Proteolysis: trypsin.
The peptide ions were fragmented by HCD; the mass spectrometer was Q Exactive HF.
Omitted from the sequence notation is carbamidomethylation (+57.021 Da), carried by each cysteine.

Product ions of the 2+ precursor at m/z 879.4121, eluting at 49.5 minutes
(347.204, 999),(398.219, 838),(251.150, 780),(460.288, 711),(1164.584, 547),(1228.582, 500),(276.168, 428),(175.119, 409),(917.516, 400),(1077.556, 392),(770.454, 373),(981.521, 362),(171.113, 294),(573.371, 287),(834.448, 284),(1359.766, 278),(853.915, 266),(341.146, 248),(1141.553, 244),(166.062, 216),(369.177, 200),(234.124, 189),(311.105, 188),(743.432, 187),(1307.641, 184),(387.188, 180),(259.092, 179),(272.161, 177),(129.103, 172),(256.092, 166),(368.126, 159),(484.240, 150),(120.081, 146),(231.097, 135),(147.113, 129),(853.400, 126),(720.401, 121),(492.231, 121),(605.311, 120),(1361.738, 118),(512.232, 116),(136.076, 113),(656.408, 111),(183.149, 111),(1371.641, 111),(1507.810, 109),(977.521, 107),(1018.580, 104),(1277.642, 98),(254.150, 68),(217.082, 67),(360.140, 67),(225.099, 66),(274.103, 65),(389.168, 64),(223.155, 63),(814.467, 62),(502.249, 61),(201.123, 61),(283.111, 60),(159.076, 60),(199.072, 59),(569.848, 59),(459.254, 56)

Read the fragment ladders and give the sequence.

The precursor has m/z 879.4121 and charge 2+, which gives a neutral mass of 1756.810 Da.

y series from the C-terminal end, starting value H2O + H+ (19.018):
y1 175.119: +156.101 = R
y2 276.168: +101.049 = T
y3 347.204: +71.036 = A
y4 460.288: +113.084 = L/I
y5 573.371: +113.083 = L/I
y6 720.401: +147.030 = M(+15.99)
y7 834.448: +114.047 = N
y8 981.521: +147.073 = F
y9 1141.553: +160.032 = C(+57.02)
y10 1228.582: +87.029 = S
y11 1371.641: +143.059 = E(+14.02)
Subtract the last y ion from the whole peptide (MH+): 386.18 = an unassigned stretch

Starting from a proton (1.007), the b series reads from the N-terminus:
b2 171.113: +170.106 = a gap, perhaps A + V, or G + L/I
b3 272.161: +101.048 = T
b4 387.188: +115.027 = D

From these steps alone: (170.106 Da)TDE(+14.02)SCFNM(+15.99)LLATR. L stands for leucine or isoleucine, which have the same mass.

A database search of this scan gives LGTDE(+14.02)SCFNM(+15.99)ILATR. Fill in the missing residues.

The gap of 170.106 is LG, calculated 170.106.
Peptide mass: 1756.812 Da (calculated).

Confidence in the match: fairly high
What each peak is: F immonium 120.081, int GT 159.076, b2 171.113, y1 175.119, int TD-H2O 199.072, int TD 217.082, int E(+14.02)S 231.097, b3-H2O 254.150, int GTD-H2O 256.092, int DE(+14.02) 259.092, b3 272.161, int GTD 274.103, y2 276.168, y3 347.204, int TDE(+14.02) 360.140, b4-H2O 369.177, b4 387.188, y4 460.288, b5-H2O 512.232, y5 573.371, y6-CH4SO 656.408, y6 720.401, y7-CH4SO 770.454, y7 834.448, y8-CH4SO 917.516, y8 981.521, y9-CH4SO 1077.556, y9 1141.553, y10-CH4SO 1164.584, y10 1228.582, y11-CH4SO 1307.641, y11 1371.641